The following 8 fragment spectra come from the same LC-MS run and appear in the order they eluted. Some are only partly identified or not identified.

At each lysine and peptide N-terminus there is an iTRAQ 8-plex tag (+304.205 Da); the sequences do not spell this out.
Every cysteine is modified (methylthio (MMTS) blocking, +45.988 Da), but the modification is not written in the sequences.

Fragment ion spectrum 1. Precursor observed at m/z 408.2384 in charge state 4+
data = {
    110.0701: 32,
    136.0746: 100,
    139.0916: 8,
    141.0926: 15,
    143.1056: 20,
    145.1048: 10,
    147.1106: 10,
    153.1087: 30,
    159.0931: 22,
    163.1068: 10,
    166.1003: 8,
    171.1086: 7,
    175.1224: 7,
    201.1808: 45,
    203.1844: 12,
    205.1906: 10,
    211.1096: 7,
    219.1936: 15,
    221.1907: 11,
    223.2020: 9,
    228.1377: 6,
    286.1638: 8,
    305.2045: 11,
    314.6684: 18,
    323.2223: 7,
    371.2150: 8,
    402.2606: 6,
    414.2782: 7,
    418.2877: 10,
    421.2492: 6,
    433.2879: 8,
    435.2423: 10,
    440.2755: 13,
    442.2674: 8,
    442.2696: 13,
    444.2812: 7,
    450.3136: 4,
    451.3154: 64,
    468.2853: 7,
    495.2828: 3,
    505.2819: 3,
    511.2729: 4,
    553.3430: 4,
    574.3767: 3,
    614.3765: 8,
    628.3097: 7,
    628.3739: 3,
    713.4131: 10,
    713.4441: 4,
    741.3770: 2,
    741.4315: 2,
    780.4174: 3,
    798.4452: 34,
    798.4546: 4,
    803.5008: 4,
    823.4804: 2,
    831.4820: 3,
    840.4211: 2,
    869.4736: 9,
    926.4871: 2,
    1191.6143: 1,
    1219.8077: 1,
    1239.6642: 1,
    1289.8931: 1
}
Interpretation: HEGLGAFYK - 90%
Formula: C62[13C]14H116N18[15N]2O19 | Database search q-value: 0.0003 | Protein match: Mitochondrial adenyl nucleotide antiporter SLC25A24 (SLC25A24, Q6NUK1) | Position in protein: 337-345
Identified fragments: imm H = 110.0701, imm Y = 136.0746, b2²⁺ = 286.1638, b3²⁺ = 314.6684, b4²⁺ = 371.2150, a1 = 414.2782, b6²⁺ = 435.2423, b1 = 442.2696, y1 = 451.3154, y2 = 614.3765, b4 = 741.4315, b5-H2O = 780.4174, b5 = 798.4452, b6 = 869.4736

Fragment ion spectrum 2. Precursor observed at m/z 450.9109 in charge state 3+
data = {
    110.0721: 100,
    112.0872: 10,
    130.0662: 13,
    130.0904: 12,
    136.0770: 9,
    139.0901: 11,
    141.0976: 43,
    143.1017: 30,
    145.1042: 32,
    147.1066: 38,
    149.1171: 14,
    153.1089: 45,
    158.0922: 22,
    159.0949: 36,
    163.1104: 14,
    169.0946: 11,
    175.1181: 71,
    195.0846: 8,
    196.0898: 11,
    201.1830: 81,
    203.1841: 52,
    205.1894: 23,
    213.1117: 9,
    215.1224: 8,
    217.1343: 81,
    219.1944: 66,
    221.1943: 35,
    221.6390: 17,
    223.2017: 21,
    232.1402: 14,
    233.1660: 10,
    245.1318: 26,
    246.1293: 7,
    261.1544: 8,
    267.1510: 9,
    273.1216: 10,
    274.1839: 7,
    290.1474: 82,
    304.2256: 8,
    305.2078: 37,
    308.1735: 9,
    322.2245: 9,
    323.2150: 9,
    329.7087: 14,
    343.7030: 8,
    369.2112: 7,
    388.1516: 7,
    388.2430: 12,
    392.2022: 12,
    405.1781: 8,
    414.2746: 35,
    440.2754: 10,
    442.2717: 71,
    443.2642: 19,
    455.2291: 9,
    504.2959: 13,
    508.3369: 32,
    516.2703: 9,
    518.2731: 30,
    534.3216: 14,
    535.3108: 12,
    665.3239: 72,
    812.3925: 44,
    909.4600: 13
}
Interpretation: HPFFLDDR - 98%
Formula: C56[13C]7H91N16[15N]O16 | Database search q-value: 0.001 | Protein match: Acid ceramidase (ASAH1, Q13510) | Position in protein: 326-333
Identified fragments: imm H = 110.0721, imm R-NH3 = 112.0872, y1-NH3 = 158.0922, y1 = 175.1181, b1²⁺ = 221.6390, y2-NH3 = 273.1216, y2 = 290.1474, b3²⁺ = 343.7030, y3-NH3 = 388.1516, y3 = 405.1781, a1 = 414.2746, b1 = 442.2717, y7²⁺ = 455.2291, y5 = 665.3239, y6 = 812.3925, y7 = 909.4600

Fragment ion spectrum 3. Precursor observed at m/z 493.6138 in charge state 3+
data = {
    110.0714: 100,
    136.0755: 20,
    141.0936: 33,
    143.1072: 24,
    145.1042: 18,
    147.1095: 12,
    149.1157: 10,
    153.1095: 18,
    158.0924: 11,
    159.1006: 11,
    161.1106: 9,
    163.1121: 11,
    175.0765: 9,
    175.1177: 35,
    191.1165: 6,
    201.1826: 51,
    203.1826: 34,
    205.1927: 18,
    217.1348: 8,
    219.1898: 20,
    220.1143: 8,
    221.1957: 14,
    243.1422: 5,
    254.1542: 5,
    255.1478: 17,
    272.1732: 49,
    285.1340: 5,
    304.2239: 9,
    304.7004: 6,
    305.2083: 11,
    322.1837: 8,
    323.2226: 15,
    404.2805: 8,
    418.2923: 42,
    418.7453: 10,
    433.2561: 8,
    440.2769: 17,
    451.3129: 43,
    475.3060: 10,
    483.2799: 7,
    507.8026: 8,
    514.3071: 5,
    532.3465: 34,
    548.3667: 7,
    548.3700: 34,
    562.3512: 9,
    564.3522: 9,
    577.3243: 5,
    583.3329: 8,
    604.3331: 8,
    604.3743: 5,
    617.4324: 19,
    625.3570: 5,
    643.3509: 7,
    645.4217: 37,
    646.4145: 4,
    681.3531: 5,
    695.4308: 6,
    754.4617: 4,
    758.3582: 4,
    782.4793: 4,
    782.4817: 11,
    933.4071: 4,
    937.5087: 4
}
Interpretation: FRIDELEPR - 99%
Formula: C59[13C]7H107N18[15N]O19 | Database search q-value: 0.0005 | Protein match: Neutral alpha-glucosidase AB (GANAB, Q14697) | Position in protein: 101-109
Identified fragments: y1-NH3 = 158.0924, y1 = 175.1177, y2-NH3 = 255.1478, y2 = 272.1732, b2²⁺ = 304.7004, b4²⁺ = 418.7453, b5²⁺ = 483.2799, y4 = 514.3071, b7²⁺ = 604.3331, y5 = 643.3509, y6 = 758.3582

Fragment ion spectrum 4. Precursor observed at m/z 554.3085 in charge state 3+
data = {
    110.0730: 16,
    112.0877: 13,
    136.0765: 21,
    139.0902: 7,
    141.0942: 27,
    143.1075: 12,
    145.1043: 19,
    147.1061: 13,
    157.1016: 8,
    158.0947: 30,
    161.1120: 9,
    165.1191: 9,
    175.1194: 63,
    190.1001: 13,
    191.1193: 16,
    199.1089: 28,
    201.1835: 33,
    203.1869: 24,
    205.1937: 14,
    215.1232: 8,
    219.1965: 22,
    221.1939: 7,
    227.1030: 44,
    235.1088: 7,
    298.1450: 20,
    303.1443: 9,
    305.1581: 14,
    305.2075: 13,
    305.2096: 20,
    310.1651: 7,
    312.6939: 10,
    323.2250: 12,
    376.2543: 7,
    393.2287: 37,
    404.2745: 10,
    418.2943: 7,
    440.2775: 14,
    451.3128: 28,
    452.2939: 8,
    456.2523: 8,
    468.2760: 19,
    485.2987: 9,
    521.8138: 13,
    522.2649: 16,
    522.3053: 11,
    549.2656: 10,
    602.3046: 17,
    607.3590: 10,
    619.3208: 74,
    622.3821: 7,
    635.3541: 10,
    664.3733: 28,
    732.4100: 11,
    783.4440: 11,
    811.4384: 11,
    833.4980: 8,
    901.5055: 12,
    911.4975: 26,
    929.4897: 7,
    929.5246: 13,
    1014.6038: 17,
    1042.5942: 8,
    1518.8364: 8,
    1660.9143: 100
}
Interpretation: YRGFTIPEAFR - 99%
Formula: C71[13C]7H117N20[15N]O19 | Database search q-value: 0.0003 | Protein match: Chloride intracellular channel protein 1 (CLIC1, O00299) | Position in protein: 194-204
Identified fragments: imm R-NH3 = 112.0877, imm Y = 136.0765, y1-NH3 = 158.0947, y1 = 175.1194, y2-NH3 = 305.1581, y5²⁺ = 310.1651, b2²⁺ = 312.6939, y3 = 393.2287, a1 = 440.2775, b5-H2O²⁺ = 456.2523, b1 = 468.2760, y4 = 522.2649, y5-NH3 = 602.3046, b2-NH3 = 607.3590, y5 = 619.3208, b3-NH3 = 664.3733, y6 = 732.4100, b4-NH3 = 811.4384, b5-H2O = 911.4975, b5 = 929.5246, a6 = 1014.6038, b6 = 1042.5942, precursor = 1660.9143

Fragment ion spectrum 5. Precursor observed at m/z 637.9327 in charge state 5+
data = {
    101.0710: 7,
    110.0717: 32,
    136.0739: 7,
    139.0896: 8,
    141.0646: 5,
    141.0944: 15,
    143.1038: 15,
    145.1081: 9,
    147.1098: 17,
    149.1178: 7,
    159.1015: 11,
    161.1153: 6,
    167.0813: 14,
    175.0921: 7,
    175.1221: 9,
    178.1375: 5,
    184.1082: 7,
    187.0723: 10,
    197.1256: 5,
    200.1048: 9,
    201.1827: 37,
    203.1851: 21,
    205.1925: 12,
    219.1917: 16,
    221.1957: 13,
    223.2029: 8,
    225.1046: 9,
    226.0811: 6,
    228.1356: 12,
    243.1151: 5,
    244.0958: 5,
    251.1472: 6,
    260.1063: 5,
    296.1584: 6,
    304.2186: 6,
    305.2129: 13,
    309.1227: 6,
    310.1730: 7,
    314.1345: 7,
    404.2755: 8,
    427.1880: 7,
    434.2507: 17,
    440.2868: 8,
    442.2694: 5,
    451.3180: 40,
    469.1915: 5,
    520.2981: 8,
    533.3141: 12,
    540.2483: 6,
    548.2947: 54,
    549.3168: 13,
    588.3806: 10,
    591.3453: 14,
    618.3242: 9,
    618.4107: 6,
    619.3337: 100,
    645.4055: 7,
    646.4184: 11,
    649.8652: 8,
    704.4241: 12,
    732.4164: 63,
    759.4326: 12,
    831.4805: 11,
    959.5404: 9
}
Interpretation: ENALVQMADGNQAQLAMSHLNGHK - 90%
Formula: C120[13C]14H221N41[15N]2O42S2 | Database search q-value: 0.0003 | Protein match: Polypyrimidine tract-binding protein 1 (PTBP1, P26599) | Position in protein: 401-424
Identified fragments: imm Q = 101.0710, imm H = 110.0717, int(AD) = 187.0723, int(HL) = 251.1472, int(QM) = 260.1063, cleaved tag = 305.2129, b1 = 434.2507, y1 = 451.3180, a2 = 520.2981, b2 = 548.2947, y2 = 588.3806, a3 = 591.3453, y14³⁺ = 618.3242, b3 = 619.3337, y3 = 645.4055, a4 = 704.4241, b4 = 732.4164, y4 = 759.4326, b5 = 831.4805, b6 = 959.5404

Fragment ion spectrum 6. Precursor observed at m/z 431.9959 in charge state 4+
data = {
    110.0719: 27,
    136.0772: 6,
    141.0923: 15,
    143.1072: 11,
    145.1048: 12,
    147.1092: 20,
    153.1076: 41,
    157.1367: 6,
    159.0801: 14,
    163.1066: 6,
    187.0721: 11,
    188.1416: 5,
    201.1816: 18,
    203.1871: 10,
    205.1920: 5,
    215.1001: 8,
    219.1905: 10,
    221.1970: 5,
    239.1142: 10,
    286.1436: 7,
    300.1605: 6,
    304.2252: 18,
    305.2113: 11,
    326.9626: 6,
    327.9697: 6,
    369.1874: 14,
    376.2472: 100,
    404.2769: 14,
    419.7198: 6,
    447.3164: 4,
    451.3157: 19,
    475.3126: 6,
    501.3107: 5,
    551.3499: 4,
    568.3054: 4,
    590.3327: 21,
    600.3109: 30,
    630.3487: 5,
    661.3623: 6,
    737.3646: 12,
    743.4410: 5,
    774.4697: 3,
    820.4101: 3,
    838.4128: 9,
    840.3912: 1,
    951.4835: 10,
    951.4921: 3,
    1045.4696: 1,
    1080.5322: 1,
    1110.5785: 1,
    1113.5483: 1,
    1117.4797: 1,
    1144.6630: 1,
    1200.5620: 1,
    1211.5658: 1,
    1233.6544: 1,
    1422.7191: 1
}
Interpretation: AVDALLTHCK - 99%
Formula: C61[13C]14H129N19[15N]2O20S2 | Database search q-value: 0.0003 | Protein match: Ribosomal L1 domain-containing protein 1 (RSL1D1, O76021) | Position in protein: 39-48
Identified fragments: imm H = 110.0719, int(VD) = 215.1001, int(TH) = 239.1142, cleaved tag = 305.2113, y3²⁺ = 369.1874, b1 = 376.2472, y4²⁺ = 419.7198, a2 = 447.3164, y1 = 451.3157, b2 = 475.3126, y7²⁺ = 568.3054, b3 = 590.3327, y2 = 600.3109, y3 = 737.3646, b5 = 774.4697, y4-H2O = 820.4101, y4 = 838.4128, y5 = 951.4921

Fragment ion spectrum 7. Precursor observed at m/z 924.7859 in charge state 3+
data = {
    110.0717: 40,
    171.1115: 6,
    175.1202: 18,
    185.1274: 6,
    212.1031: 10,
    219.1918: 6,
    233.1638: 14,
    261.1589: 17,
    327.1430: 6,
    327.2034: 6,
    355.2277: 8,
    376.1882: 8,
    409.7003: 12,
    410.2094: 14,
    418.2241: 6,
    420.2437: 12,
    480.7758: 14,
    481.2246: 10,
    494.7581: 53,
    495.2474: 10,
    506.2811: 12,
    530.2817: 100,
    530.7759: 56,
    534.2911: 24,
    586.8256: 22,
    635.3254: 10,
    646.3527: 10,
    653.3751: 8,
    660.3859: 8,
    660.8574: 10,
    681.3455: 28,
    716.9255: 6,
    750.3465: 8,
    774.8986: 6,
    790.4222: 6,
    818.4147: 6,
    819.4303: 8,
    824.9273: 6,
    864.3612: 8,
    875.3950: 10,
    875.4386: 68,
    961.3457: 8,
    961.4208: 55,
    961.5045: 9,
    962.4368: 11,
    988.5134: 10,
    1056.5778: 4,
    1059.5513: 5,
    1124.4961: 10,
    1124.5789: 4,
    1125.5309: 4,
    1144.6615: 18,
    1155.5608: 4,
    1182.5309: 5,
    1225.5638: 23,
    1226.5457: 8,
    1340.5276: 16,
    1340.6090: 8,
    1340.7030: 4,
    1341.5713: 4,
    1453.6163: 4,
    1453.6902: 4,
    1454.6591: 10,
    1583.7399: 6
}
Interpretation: DNFHGLAIFLDTYPNDETTER - 99%
Formula: C116[13C]7H182N31[15N]O41 | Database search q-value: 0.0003 | Protein match: Vesicular integral-membrane protein VIP36 (LMAN2, Q12907) | Position in protein: 152-172
Identified fragments: imm H = 110.0717, int(GL) = 171.1115, y1 = 175.1202, int(LA) = 185.1274, int(PN) = 212.1031, int(IF-CO) = 233.1638, int(IF) = 261.1589, int(FLD) = 376.1882, b1 = 420.2437, b6²⁺ = 494.7581, a2 = 506.2811, b7²⁺ = 530.2817, b2 = 534.2911, b8²⁺ = 586.8256, b3 = 681.3455, b4 = 818.4147, b12²⁺ = 824.9273, y7 = 864.3612, b5 = 875.4386, y8 = 961.4208, b6 = 988.5134, b7 = 1059.5513, y9 = 1124.4961, b17-NH3²⁺ = 1125.5309, y12 = 1453.6163

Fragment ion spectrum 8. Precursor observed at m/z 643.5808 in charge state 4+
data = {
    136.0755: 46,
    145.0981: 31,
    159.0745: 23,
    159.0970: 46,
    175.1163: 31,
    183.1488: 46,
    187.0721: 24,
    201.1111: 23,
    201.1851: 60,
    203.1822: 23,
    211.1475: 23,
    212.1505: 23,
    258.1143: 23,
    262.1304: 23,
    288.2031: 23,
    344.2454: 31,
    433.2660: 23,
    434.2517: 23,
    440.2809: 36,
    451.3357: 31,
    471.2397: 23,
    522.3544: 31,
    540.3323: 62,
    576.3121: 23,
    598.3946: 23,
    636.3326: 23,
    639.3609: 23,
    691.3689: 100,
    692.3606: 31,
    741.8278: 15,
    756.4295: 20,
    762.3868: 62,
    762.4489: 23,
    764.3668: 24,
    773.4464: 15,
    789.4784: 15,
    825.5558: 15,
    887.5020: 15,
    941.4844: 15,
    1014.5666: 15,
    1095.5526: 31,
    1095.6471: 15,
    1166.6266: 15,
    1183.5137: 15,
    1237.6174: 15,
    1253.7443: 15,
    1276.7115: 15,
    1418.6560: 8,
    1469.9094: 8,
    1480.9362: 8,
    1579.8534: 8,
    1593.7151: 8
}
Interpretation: EAADAIDAEGASAPLMELLHSR - 60%
Identified fragments: y1 = 175.1163, b1 = 434.2517, b5 = 762.3868, y10 = 1166.6266

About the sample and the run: The sample was sourced from Homo sapiens. Experimental condition: strain: Calu-3; material: cells. Proteins were proteolysed with trypsin. Data acquired on TripleTOF 5600.